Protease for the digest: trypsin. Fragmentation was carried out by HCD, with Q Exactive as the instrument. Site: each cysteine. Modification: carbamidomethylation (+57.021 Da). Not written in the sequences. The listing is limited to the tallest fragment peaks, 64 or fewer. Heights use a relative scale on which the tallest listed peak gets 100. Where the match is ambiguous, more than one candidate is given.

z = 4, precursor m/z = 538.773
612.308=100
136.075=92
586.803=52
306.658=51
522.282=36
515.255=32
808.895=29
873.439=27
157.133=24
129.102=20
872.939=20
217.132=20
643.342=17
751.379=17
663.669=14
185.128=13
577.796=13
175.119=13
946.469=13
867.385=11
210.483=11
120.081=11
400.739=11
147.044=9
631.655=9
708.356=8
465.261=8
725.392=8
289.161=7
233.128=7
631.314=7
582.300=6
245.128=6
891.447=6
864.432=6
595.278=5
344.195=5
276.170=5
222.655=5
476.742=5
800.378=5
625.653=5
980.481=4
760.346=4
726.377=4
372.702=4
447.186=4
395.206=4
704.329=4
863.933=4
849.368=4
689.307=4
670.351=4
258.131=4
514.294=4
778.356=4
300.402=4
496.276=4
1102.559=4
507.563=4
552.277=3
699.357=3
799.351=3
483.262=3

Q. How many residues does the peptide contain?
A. It contains 17 residues.

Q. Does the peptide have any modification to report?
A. No, none.

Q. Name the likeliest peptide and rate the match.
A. YPFKDSEIENELNELRR [confident]

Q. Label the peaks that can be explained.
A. {"Imm-F": 120.081, "Imm-Y": 136.075, "y1": 175.119, "int. PF-CO": 217.132, "y3(2+)": 222.655, "a2": 233.128, "int. PF": 245.128, "int. FK": 276.170, "y5(2+)": 344.195, "y6(2+)": 400.739, "y7(2+)": 465.261, "y8(2+)": 522.282, "y9-H2O(2+)": 577.796, "y14(3+)": 582.300, "y9(2+)": 586.803, "y15(3+)": 631.314, "y10(2+)": 643.342, "y16(3+)": 663.669, "y5-NH3": 670.351, "y11-NH3(2+)": 699.357, "y12(2+)": 751.379, "y13-NH3(2+)": 800.378, "y13(2+)": 808.895, "b7-H2O": 849.368, "y14-H2O(2+)": 863.933, "y14-NH3(2+)": 864.432, "b7": 867.385, "y14(2+)": 872.939, "y14(2+)+i": 873.439, "y15(2+)": 946.469, "b8": 980.481}
Apparently also in the isolation window: AILSEFTEIPPENR, 3+, precursor 539.28. Ions: b2 185.128, y2 289.161, y4 515.255, y5 612.308, y6 725.392, b8 891.447